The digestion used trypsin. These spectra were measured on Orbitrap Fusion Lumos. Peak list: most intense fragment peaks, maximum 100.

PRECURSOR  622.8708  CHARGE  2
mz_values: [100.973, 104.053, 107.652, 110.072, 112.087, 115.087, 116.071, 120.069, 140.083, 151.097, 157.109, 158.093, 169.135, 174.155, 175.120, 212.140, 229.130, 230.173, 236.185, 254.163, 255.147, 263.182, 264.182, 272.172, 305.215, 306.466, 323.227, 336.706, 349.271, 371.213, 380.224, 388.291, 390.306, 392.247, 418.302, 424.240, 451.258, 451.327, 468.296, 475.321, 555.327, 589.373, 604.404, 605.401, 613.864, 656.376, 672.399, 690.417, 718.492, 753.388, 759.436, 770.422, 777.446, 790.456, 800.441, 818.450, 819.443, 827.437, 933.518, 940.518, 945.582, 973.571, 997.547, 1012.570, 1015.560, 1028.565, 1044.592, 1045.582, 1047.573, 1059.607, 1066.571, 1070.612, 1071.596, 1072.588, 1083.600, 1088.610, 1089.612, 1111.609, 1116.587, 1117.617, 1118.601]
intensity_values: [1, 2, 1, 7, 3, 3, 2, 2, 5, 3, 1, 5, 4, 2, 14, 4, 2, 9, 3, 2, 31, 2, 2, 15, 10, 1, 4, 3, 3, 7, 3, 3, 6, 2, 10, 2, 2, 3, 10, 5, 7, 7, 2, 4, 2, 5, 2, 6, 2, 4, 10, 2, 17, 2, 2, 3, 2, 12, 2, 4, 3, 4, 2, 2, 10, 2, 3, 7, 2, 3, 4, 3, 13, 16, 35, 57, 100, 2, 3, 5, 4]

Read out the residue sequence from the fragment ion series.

The precursor ion (m/z 622.8708, charge 2+) has a neutral mass of 1243.727 Da.

We read the y series from the C-terminus, starting from water plus a proton (19.018):
y1 175.120: +156.102 = R
y2 272.172: +97.052 = P
y4 468.296: +196.124 = tentatively P + V, order unknown
y5 555.327: +87.031 = S
y6 656.376: +101.049 = T
y7 770.422: +114.046 = N
y8 827.437: +57.015 = G
Subtract the last y ion from the whole peptide (MH+): 417.30 = L/I with the terminal +304.21

The b series is read from the N-terminus and starts from a proton (1.007):
b1 418.302: +417.295 = L/I with the terminal +304.21
b2 475.321: +57.019 = G
b3 589.373: +114.052 = N
b4 690.417: +101.044 = T
b5 777.446: +87.029 = S
b7 973.571: +196.125 = tentatively P + V, order unknown
b8 1070.612: +97.041 = P
Step from the last b ion to MH+ less water: 156.11 = R

Putting the steps together: (+304.21)-LGNTS{196.125}PR. This is not a full sequence. L = Leu or Ile.

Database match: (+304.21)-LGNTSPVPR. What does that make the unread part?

The gap of 196.125 is PV, calculated 196.121.
Total: 1243.721 Da calculated, 1243.727 Da from the precursor.

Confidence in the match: 0.99
Peaks accounted for:
* 175.120 = y1
* 272.172 = y2
* 468.296 = y4
* 555.327 = y5
* 656.376 = y6
* 770.422 = y7
* 827.437 = y8
* 418.302 = b1
* 475.321 = b2
* 589.373 = b3
* 690.417 = b4
* 777.446 = b5
* 973.571 = b7
* 1070.612 = b8
* 157.109 = y1-H2O
* 158.093 = y1-NH3
* 254.163 = y2-H2O
* 255.147 = y2-NH3
* 451.258 = y4-NH3
* 753.388 = y7-NH3
* 672.399 = b4-H2O
* 759.436 = b5-H2O
* 390.306 = a1
* 613.864 = p-H2O^2+
* 112.087 = imm. R-NH3
* 305.215 = tag ion